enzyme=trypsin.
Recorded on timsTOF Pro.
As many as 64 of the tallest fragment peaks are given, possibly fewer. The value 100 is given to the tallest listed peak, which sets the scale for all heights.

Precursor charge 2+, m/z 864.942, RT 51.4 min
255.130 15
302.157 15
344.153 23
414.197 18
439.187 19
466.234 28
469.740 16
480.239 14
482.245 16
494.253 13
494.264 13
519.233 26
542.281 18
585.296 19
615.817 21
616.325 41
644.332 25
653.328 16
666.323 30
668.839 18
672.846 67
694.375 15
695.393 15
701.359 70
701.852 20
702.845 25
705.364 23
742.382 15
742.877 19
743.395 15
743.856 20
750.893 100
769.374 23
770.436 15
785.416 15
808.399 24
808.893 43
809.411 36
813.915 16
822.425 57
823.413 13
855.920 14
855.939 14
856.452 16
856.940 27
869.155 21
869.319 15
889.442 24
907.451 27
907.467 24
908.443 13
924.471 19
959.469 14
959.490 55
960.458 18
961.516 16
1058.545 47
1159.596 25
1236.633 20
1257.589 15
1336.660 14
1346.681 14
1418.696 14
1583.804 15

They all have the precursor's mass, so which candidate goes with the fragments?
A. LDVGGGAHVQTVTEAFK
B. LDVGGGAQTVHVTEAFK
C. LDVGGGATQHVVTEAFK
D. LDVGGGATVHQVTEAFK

(D)
b and y ions matched: 9 for A, 9 for B, 10 for C and 13 for D.

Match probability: 99%
Peak assignments: 494.264: y4, 694.375: y6, 822.425: y7, 959.490: y8, 480.239: y8^2+, 1058.545: y9, 1159.596: y10, 615.817: y11^2+, 644.332: y12^2+, 672.846: y13^2+, 701.359: y14^2+, 750.893: y15^2+, 808.399: y16^2+, 907.467: b10, 742.382: y15-NH3^2+, 653.328: b8-H2O, 889.442: b10-H2O, 1346.681: b14-H2O, 1418.696: b15-NH3, 855.939: precursor-H2O^2+, 856.452: precursor-NH3^2+, 742.877: y15-NH3^2+ isotope